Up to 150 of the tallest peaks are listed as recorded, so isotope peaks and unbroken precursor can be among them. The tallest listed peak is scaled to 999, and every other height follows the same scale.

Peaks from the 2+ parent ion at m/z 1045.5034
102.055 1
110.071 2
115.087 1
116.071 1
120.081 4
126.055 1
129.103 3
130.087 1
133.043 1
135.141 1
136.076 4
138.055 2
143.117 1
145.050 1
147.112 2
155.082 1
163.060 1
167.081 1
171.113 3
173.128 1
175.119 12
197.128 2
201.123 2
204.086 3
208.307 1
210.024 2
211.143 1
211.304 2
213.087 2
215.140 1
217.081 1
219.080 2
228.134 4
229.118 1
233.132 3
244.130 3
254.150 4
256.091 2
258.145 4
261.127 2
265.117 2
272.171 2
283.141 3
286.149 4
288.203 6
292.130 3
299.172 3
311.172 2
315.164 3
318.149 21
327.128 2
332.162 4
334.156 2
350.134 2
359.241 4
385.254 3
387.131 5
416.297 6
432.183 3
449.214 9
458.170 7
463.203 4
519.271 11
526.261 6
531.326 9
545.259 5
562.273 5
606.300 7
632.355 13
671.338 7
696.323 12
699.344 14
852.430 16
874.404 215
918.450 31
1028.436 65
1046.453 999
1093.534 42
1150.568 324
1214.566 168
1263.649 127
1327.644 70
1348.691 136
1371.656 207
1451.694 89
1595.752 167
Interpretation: VAM[Oxidation]IGSGMIGGTM[Oxidation]GYLC[Carbamidomethyl]ALR
Confidence: probable, 85%
Lower-ranked matches: something else, unlikely, 15%
Modified residues: oxidation on M3, oxidation on M13 and carbamidomethylation on C17 | Theoretical neutral mass: 2088.9829 Da | Mass error: +4.5 ppm | Explained intensity: 26% | Bonds covered: 9 of 19 | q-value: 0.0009 | Measured neutral mass: 2088.992 Da | Stretches of unproven order: V1-A2, I4-M8, G10-Y15
Fragment ions:
ion	m/z
y1+	175.119
y2+	288.203
y3+	359.241
y4+	519.271
y5+	632.355
y11+	1214.566
y12+	1327.644
b2+	171.113
b3+	318.149
y11-CH4SO+	1150.568
y12-CH4SO+	1263.649
b3-CH4SO+	254.150
a2+	143.117
imm(C(cam))	133.043
imm(Y)	136.076

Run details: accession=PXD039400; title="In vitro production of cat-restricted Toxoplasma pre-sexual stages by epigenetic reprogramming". The study's record names Homo sapiens and Toxoplasma gondii RH. Sample conditions: strain: RH AP2XII-1 mAID / AP2XI-2 mAID; material: infected human foreskin fibroblast cells; genotype: AP2XII-1 and AP2XI-2 conditional double knockdown (auxin-inducible degron); treatment: indole-3-acetic acid (AP2 depletion); time: 48 h; medium: DMEM with 10% fetal bovine serum. For digestion, trypsin was used. Which instrument? Q Exactive HF.